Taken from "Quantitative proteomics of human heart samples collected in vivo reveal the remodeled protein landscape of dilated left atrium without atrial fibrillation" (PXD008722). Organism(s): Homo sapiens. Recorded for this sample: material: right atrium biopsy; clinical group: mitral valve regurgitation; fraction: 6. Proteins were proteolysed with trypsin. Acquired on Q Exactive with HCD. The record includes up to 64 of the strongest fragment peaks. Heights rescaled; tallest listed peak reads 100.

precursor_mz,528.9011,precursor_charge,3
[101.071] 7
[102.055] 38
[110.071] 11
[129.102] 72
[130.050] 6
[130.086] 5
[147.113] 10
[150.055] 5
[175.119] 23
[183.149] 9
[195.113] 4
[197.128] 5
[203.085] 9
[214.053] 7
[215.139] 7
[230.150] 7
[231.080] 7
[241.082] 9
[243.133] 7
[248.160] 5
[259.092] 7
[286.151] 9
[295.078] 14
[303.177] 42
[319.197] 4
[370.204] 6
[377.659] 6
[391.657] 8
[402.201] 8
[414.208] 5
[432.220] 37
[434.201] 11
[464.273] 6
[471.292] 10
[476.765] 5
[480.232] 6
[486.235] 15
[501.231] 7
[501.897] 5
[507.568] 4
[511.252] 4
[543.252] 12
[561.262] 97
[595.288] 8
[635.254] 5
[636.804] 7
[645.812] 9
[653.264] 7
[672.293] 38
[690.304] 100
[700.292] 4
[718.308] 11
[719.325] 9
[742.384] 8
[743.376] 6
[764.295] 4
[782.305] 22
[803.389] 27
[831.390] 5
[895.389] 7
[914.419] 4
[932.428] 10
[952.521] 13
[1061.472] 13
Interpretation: M(ox)M(ox)TKEELEEEQR (prob. 99%)
Modifications: oxidation on M1 and oxidation on M2
Molecular formula: C62H105N17O27S2
Calculated mass: 1583.6807 Da
Matched intensity: 71%
Bond coverage: 11 of 11
Protein match: Matrix-remodeling-associated protein 7 (MXRA7, P84157)
Location: 156-167
Organism: Homo sapiens
Neutral mass: 1583.681 Da
Identified fragments:
101.071: Imm-Q
102.055: Imm-E
175.119: y1
215.139: internal-EL-CO
230.150: internal-TK
231.080: b2-CH4SO
241.082: internal-EE-H2O
243.133: internal-EL
259.092: internal-EE
286.151: y2-NH3
295.078: b2
303.177: y2
391.657: b6^2
402.201: y6^2
414.208: y3-H2O
432.220: y3
507.568: precursor-CH4SO^3
543.252: y4-H2O
561.262: y4
595.288: y9^2
635.254: b5-H2O
636.804: y10-H2O^2
645.812: y10^2
653.264: b5
672.293: y5-H2O
690.304: y5
718.308: b6-CH4SO
719.325: y11^2
764.295: b6-H2O
782.305: b6
803.389: y6
831.390: b7-CH4SO
895.389: b7
914.419: y7-H2O
932.428: y7
1061.472: y8